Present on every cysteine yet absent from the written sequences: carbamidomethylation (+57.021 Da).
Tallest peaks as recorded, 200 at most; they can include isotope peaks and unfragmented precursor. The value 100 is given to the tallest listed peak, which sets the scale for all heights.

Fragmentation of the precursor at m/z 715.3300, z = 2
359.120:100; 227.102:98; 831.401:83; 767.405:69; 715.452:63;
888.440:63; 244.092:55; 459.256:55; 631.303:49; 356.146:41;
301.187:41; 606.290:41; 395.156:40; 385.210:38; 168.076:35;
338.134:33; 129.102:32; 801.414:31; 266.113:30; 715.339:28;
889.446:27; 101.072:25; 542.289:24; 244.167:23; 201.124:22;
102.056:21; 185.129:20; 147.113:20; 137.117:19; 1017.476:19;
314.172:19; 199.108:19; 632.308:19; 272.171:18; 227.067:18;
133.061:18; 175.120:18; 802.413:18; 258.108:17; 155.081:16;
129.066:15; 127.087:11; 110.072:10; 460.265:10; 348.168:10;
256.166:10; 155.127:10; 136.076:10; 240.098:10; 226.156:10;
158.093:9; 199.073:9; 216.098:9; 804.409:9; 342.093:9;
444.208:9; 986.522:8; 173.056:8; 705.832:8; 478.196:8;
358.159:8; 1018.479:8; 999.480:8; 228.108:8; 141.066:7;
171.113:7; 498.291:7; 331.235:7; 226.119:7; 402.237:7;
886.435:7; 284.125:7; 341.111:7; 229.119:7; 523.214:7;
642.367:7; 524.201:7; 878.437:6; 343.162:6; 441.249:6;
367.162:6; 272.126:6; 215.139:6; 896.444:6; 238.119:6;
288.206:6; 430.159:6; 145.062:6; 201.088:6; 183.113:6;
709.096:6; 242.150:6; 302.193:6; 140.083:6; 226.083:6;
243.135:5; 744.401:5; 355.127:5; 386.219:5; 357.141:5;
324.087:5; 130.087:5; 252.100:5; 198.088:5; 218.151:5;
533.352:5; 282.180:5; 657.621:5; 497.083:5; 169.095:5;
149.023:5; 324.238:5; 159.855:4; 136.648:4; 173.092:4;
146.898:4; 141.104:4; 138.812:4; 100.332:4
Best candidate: QGPEESGLGDGTGPK at M+1 - 0.65 or Q(deam)GPEESGLGDGTGPK - 0.20
Source protein: Unconventional myosin-XVIIIa (MYO18A, Q92614); Organism: Homo sapiens; Observed mass: 1428.645 Da (M+1 peak)
Peaks accounted for for the first candidate: 101.072 [a1] | 102.056 [imm E] | 129.102 [y1-H2O] | 130.087 [y1-NH3] | 147.113 [y1] | 158.093 [a2] | 168.076 [b2-H2O] | 198.088 [int GTG-H2O] | 216.098 [int GTG] | 226.156 [y2-H2O] | 244.167 [y2] | 266.113 [b3-NH3] | 284.125 [int GPE] | 301.187 [y3] | 302.193 [y3 13C] | 338.134 [int PEE-H2O] | 343.162 [int GLGD] | 356.146 [int PEE] | 385.210 [y4-NH3] | 395.156 [b4-NH3] | 402.237 [y4] | 441.249 [y5-H2O] | 459.256 [y5] | 523.214 [b5-H2O] | 524.201 [b5-NH3] | 631.303 [y7] | 632.308 [y7 13C] | 705.832 [prec-H2O++] | 744.401 [y8] | 801.414 [y9] | 802.413 [y9 13C] | 888.440 [y10] | 889.446 [y10 13C] | 999.480 [y11-H2O] | 1017.476 [y11] | 1018.479 [y11 13C]

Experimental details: Source species: Homo sapiens. Conditions of this sample: material: eutopic endometrial stromal cells; method: SILAC spike-in standard, Q Exactive LC-MS/MS. Digest: trypsin. The fragmentation method was HCD.